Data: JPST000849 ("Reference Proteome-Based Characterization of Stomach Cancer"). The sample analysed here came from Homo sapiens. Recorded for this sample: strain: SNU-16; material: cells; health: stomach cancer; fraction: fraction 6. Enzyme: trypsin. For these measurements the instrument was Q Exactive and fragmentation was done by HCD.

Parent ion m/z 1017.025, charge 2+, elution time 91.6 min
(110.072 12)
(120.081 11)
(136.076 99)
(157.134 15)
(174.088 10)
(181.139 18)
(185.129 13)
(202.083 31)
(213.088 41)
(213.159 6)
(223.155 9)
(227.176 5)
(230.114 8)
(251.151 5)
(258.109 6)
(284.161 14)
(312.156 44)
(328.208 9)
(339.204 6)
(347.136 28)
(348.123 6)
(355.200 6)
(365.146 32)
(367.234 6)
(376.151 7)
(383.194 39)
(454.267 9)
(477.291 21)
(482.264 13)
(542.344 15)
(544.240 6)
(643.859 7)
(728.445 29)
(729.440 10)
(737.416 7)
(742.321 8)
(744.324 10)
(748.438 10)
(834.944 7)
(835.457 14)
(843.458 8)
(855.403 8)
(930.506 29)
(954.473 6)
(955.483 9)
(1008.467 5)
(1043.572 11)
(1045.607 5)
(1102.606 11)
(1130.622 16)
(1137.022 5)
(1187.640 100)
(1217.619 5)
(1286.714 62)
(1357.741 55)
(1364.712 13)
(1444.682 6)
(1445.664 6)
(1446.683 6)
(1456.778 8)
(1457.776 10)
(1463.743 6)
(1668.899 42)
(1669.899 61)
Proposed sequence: NSYPDVAVGSLSDSVTIFR[Label:13C(6)]
Estimated confidence: near certain
Competing matches: none in contention
Calculated mass: 2032.0209 Da
Explained intensity: 72%
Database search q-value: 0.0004
Precursor neutral mass: 2032.035 Da
Matched peaks:
181.14 y1
328.21 y2
542.34 y4
728.45 y6
843.46 y7
930.51 y8
1043.57 y9
1130.62 y10
1187.64 y11
1286.71 y12
643.86 y12^2+
1357.74 y13
1668.90 y16
834.94 y16^2+
202.08 b2
365.15 b3
347.14 b3-18
348.12 b3-17
174.09 a2
213.09 internal PD
312.16 internal PDV
376.15 internal YPD
383.19 internal PDVA
482.26 internal PDVAV
120.08 immonium F
136.08 immonium Y
1669.90 y16 isotope